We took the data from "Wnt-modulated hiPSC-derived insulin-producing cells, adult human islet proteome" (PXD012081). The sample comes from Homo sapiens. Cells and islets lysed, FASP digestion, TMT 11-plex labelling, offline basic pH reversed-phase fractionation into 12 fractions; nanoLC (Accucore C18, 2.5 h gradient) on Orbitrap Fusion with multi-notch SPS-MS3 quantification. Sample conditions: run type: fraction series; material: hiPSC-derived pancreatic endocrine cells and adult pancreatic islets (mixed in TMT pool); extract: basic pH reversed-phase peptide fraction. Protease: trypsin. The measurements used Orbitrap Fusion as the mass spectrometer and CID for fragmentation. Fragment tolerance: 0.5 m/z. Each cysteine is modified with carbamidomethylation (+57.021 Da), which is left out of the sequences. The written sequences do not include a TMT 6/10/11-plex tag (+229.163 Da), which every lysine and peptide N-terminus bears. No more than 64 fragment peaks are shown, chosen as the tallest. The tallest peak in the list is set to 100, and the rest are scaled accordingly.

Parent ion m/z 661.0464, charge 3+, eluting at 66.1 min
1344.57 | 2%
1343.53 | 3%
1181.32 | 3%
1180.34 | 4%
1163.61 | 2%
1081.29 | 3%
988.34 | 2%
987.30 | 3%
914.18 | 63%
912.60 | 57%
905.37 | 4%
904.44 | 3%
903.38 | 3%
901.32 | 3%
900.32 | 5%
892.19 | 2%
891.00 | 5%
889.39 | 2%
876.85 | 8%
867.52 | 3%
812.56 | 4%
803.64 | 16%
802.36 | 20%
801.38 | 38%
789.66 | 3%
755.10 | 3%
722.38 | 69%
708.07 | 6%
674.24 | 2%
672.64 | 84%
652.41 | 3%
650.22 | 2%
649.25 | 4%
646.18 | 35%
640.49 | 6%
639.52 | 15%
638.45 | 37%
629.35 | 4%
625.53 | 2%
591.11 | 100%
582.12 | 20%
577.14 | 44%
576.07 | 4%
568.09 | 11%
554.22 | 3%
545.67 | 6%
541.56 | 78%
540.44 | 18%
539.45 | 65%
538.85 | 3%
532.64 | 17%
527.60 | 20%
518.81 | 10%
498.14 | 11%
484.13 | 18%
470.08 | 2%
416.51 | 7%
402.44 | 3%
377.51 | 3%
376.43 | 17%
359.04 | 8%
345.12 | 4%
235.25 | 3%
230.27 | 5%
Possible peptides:
1. EKLHDVDFYK (fair, 80%)
Precursor neutral mass: 1980.117 Da
Matched peaks: 359.04 = b2²⁺ or b1, 376.43 = y1, 377.51 = y1 13C, 484.13 = b4²⁺, 532.64 = b5-H2O²⁺, 539.45 = y2, 540.44 = y2 13C, 541.56 = b5²⁺, 568.09 = y7-H2O²⁺, 577.14 = y7²⁺, 582.12 = b6-H2O²⁺, 591.11 = b6²⁺, 722.38 = b8²⁺, 801.38 = y4, 802.36 = y4 13C, 803.64 = b9²⁺, 1163.61 = b6-NH3